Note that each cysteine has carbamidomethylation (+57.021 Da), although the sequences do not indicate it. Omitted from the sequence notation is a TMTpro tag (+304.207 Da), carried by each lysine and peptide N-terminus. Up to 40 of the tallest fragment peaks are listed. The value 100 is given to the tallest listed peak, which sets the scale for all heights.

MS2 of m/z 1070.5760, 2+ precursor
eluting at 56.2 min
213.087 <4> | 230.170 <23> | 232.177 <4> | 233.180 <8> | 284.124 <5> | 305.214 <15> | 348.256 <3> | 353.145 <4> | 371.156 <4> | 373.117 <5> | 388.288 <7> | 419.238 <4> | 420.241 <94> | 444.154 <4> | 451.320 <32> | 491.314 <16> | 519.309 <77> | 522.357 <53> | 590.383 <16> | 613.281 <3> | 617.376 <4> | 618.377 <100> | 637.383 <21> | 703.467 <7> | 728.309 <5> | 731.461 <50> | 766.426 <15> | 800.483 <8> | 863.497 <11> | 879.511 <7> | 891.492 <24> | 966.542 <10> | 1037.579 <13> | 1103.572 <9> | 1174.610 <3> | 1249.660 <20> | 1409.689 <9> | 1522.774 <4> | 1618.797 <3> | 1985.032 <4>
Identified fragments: 451.320 [y(1) +K] | 522.357 [y(2) +A] | 637.383 [y(3) +D] | 766.426 [y(4) +E] | 879.511 [y(5) +L] | 966.542 [y(6) +S] | 1037.579 [y(7) +A] | 1249.660 [y(9) +PD] | 1409.689 [y(10) +C] | 1522.774 [y(11) +I] | 420.241 [b(1) +D] | 519.309 [b(2) +V] | 618.377 [b(3) +V] | 731.461 [b(4) +I] | 891.492 [b(5) +C] | 1103.572 [b(7) +PD] | 1174.610 [b(8) +A] | 1618.797 [b(12)] | 491.314 [a(2)] | 590.383 [a(3)] | 703.467 [a(4)] | 863.497 [a(5)] | 213.087 [int(PD)] | 284.124 [int(PDA)] | 371.156 [int(PDAS)] | 373.117 [int(CPD)] | 444.154 [int(CPDA)] | 613.281 [int(PDASLE)] | 305.214 [intact tag]
ID: DVVICPDASLEDAK 0.99
Modifications: only the fixed ones | Chemical formula: C80[13C]14H156N18[15N]4O31S | Calculated mass: 2139.1379 Da | Explained intensity: 90% | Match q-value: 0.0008 | Organism: Homo sapiens | Precursor neutral mass: 2139.137 Da | Residues whose order the peaks leave open: P6-D7

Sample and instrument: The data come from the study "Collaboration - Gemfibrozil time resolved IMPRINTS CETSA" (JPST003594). Sample origin: Homo sapiens. The sample: strain: PC3; fraction: 5. Digest: trypsin. The spectra come from Q Exactive, and fragmentation was by HCD.